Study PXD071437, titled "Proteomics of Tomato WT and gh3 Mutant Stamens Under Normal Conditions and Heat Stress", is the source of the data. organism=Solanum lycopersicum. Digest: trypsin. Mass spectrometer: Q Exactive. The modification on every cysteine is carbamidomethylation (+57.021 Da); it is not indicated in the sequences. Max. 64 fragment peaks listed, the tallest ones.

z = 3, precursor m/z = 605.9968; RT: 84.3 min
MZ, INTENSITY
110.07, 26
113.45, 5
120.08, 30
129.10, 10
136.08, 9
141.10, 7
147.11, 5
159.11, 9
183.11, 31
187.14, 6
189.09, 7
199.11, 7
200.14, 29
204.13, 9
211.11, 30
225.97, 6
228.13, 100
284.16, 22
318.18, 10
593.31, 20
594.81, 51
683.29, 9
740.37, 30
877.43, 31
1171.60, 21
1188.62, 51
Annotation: 110.07 -> Imm-H | 120.08 -> Imm-F | 129.10 -> y1-H2O | 147.11 -> y1 | 189.09 -> TS internal | 199.11 -> PT internal | 200.14 -> a2 | 204.13 -> y2 | 211.11 -> b2-NH3 | 228.13 -> b2 | 284.16 -> SVP internal | 318.18 -> y3 | 593.31 -> y5 | 594.81 -> y10 2+ | 740.37 -> y6 | 877.43 -> y7 | 1188.62 -> y10
Ranking:
#1 LNITSVPTLHFFQNGK [very high, 99%]
PTMs: none; Elemental formula: C84H130N22O23; Mass error: +0.4 ppm; Intensity explained: 82%; Bonds covered: 8 of 15; Source protein: Thioredoxin domain-containing protein (A0A3Q7F0V4); Location: 170-185; Taxon: Solanum lycopersicum; Neutral mass: 1814.969 Da